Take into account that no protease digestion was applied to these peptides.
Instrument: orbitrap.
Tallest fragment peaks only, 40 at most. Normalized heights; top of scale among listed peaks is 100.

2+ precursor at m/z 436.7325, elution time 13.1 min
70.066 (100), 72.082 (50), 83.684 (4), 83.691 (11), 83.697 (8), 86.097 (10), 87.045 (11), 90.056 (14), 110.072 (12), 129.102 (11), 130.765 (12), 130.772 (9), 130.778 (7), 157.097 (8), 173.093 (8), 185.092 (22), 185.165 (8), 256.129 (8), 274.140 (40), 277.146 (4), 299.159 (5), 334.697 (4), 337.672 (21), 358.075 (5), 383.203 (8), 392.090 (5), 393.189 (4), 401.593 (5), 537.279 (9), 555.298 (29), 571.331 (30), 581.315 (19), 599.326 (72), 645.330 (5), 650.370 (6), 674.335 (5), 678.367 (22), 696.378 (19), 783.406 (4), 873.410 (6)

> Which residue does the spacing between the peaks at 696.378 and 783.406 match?
Gap of 87.028 observed, consistent with residue mass 87.032 for serine (S).

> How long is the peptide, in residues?
It contains 9 residues.

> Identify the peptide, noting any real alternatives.
1. VQRGGTPSA (confidence 99%)

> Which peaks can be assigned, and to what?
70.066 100 Imm-P
72.082 50 Imm-V
83.684 4 n/a
83.691 11 n/a
83.697 8 n/a
86.097 10 n/a
87.045 11 n/a
90.056 14 y1+
110.072 12 n/a
129.102 11 n/a
130.765 12 n/a
130.772 9 n/a
130.778 7 n/a
157.097 8 int PS-CO
173.093 8 n/a
185.092 22 int PS
185.165 8 n/a
256.129 8 y3-H2O+
274.140 40 y3+
277.146 4 n/a
299.159 5 n/a
334.697 4 n/a
337.672 21 n/a
358.075 5 n/a
383.203 8 b8-H2O++
392.090 5 n/a
393.189 4 n/a
401.593 5 n/a
537.279 9 n/a
555.298 29 n/a
571.331 30 a6+
581.315 19 b6-H2O+
599.326 72 b6+
645.330 5 y7+
650.370 6 n/a
674.335 5 n/a
678.367 22 b7-H2O+
696.378 19 b7+
783.406 4 b8+
873.410 6 n/a